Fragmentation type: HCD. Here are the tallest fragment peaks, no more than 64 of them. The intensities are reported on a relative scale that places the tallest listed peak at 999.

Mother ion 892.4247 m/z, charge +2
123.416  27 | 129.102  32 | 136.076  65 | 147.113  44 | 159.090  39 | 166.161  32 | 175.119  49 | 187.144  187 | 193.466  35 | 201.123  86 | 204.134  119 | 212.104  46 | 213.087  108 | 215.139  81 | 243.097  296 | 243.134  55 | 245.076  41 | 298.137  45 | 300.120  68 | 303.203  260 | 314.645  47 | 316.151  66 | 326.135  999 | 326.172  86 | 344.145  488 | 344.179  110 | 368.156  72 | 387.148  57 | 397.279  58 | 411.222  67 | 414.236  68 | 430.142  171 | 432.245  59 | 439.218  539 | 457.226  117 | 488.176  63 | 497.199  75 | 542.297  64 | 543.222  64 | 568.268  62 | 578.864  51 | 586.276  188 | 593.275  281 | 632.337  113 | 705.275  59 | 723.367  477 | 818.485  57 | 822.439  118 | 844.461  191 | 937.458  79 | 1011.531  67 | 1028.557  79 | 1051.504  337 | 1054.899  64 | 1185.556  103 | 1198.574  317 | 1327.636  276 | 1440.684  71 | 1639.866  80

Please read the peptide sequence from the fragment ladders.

Converting the precursor at m/z 892.4247 (2+) to neutral mass gives 1782.835 Da.

y series, reading in from the C-terminus, initial value water plus a proton (19.018):
y2 204.134: +185.116 = a gap, perhaps G + K
y3 303.203: +99.069 = V
y4 432.245: +129.042 = E
y6 723.367: +291.122 = a gap, perhaps Q + Y
y7 822.439: +99.072 = V
y8 937.458: +115.019 = D
y9 1051.504: +114.046 = N
y10 1198.574: +147.070 = F
Mass difference, last y ion to MH+: 585.27 = an unresolved gap

Series: b; read from: N-terminus; start: a proton (1.007):
b2 243.097: +242.090 = a gap, perhaps N + Q
b3 344.145: +101.048 = T
b4 457.226: +113.081 = L/I
b5 586.276: +129.050 = E

That gives {242.090}TLEFNDV{291.122}EV{185.116}; these steps do not settle the rest. Leu and Ile weigh the same, so both are written L.

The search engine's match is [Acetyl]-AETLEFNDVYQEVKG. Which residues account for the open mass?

242.090 = [Acetyl]-AE (calculated 242.090)
291.122 = YQ (calculated 291.122)
185.116 = KG (calculated 185.116)
The whole peptide comes to 1782.831 Da, against 1782.835 measured.

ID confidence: almost certain, 99%
Annotated peaks: 136.076 = Imm-Y, 187.144 = internal TL-CO, 204.134 = y2+, 215.139 = internal TL, 243.097 = b2+, 243.134 = internal LE, 303.203 = y3+, 316.151 = a3+, 326.135 = b3-H2O+, 326.172 = internal ETL-H2O, 344.145 = b3+, 344.179 = internal ETL, 414.236 = y4-H2O+, 432.245 = y4+, 439.218 = b4-H2O+, 457.226 = b4+, 542.297 = y5-H2O+, 586.276 = b5+, 723.367 = y6+, 822.439 = y7+, 937.458 = y8+, 1051.504 = y9+, 1198.574 = y10+